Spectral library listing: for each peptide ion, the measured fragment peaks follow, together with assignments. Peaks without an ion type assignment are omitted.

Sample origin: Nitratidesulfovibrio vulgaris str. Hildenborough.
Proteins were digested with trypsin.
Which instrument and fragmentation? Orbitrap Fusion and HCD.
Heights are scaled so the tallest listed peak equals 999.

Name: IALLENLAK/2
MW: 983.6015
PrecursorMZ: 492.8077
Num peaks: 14
129.103 91 y1-H2O
157.134 680 a2
185.129 827 b2
199.181 91 internal LL-CO
218.151 86 y2
227.176 110 internal LL
298.214 79 b3
331.236 101 y3
357.179 206 internal LEN
445.279 181 y4
574.322 547 y5
687.407 856 y6
800.491 999 y7
871.529 733 y8
Match probability: 0.99

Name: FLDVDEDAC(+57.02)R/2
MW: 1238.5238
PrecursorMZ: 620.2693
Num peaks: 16
120.081 539 imm. F
175.120 64 y1
201.124 15 internal LD-CO
229.119 22 internal LD
233.166 640 a2
261.161 159 b2
318.124 21 y2-NH3
376.188 185 b3
406.189 141 y3
521.215 83 y4
650.259 203 y5
765.286 443 y6
864.354 313 y7
962.359 19 y8-NH3
979.383 999 y8
1092.464 88 y9
Match probability: 0.99

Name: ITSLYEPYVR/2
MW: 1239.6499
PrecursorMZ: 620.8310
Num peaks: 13
136.076 330 imm. Y
175.119 222 y1
187.145 343 a2
197.129 163 b2-H2O
215.140 295 b2
284.161 399 b3-H2O
503.255 389 internal LYEP
534.305 812 y4
663.349 335 y5
826.414 930 y6
939.497 232 y7
1026.529 999 y8
1127.581 312 y9
Match probability: 0.99